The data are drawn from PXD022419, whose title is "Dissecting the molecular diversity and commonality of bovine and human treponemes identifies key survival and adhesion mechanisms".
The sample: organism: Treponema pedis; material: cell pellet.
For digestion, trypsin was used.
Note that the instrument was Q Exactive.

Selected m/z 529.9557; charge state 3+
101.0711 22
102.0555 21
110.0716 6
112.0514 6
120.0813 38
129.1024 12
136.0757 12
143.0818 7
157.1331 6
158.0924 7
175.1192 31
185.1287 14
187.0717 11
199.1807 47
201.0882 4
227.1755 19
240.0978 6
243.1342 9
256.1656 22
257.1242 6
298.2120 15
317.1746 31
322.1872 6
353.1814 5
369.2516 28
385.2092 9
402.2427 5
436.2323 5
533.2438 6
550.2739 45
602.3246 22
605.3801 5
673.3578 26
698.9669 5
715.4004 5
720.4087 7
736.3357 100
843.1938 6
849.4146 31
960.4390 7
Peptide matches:
  LIAALEQLGENNFR (99%)
PTMs: none | Theoretical neutral mass: 1586.8417 Da | Matched intensity: 75% | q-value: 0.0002 | Neutral mass: 1586.845 Da | Order not fixed by the main ion series: L5-Q7, G9-E10
Fragment ions: immonium Q (101.0711) | immonium E (102.0555) | immonium F (120.0813) | internal-AA (143.0818) | internal-IA-CO (157.1331) | y1-NH3 (158.0924) | y1 (175.1192) | internal-IA (185.1287) | internal-GE (187.0717) | a2 (199.1807) | b2 (227.1755) | internal-LE (243.1342) | internal-IAA (256.1656) | b3 (298.2120) | y2 (322.1872) | b4 (369.2516) | internal-AALE (385.2092) | y3 (436.2323) | y4-NH3 (533.2438) | y4 (550.2739) | y6 (736.3357) | y7 (849.4146) | y8-NH3 (960.4390)